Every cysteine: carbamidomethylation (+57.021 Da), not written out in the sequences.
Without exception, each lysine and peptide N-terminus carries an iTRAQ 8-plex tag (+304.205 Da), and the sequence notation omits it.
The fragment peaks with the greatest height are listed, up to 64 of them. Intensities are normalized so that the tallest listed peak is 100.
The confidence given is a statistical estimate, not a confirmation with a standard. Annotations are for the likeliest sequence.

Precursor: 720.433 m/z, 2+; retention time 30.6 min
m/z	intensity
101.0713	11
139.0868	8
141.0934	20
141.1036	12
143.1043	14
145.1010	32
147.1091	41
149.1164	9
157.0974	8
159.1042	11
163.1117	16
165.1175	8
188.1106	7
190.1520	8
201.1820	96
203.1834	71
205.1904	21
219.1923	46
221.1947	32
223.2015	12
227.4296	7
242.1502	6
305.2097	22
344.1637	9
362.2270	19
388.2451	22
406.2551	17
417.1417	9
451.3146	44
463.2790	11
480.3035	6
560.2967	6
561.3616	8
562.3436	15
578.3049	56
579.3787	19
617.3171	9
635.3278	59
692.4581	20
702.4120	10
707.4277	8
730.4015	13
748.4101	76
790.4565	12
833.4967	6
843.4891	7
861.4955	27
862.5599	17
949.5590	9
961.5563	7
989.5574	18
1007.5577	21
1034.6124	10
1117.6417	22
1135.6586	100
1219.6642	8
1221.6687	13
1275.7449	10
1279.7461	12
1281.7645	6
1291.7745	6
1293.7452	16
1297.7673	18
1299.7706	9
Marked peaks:
y_1: 451.3146
y_2: 579.3787
y_3: 692.4581
y_5: 862.5599
y_7: 1034.6124
b_1: 406.2551
b_2: 463.2790
b_3: 578.3049
b_4: 635.3278
b_5: 748.4101
b_6: 861.4955
b_7: 989.5574
y_2-H2O: 561.3616
y_2-NH3: 562.3436
b_3-H2O: 560.2967
b_4-H2O: 617.3171
b_5-H2O: 730.4015
b_6-H2O: 843.4891
a_6: 833.4967
a_7: 961.5563
imm. Q: 101.0713
cleaved tag: 305.2097
Candidate sequences:
- TGDGIIQK, probability 99%
Theoretical neutral mass: 1438.8605 Da; Backbone bonds with an ion: 7 of 7; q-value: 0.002; Order taken from the database: none

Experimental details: The material is from Capra hircus. Recorded for this sample: strain: Anhui white goat; material: ovary; itraq mix: prepubertal and pubertal ovaries. The peptides result from digestion with trypsin. The instrument in this experiment was Q Exactive HF.